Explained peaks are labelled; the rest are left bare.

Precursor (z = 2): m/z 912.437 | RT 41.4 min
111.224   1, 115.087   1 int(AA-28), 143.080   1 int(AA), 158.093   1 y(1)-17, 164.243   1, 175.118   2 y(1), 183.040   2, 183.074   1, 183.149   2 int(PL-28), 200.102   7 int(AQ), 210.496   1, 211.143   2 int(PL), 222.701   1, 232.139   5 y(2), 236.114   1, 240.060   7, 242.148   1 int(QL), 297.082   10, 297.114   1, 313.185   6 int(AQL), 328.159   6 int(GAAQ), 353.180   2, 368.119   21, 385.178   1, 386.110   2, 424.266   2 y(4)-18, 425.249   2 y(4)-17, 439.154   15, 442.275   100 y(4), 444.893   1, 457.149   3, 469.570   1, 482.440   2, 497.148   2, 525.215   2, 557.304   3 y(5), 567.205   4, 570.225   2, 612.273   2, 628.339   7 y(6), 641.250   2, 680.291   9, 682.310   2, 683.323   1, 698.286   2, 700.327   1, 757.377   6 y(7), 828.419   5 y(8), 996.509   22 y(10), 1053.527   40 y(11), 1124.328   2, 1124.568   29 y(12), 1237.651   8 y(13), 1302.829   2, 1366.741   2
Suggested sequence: [+42.0106]-C[+57.0215]GGAAQLAGPAAEADPLGR 99%
Modified residues: acetylation on the N-terminus and carbamidomethylation on C1; Elemental formula: C75H122N24O27S; Monoisotopic mass: 1822.8632 Da; Intensity explained: 70%; Taxon: Homo sapiens; Measured neutral mass: 1822.859 Da

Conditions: The material is from Homo sapiens. How were the ions fragmented? By HCD.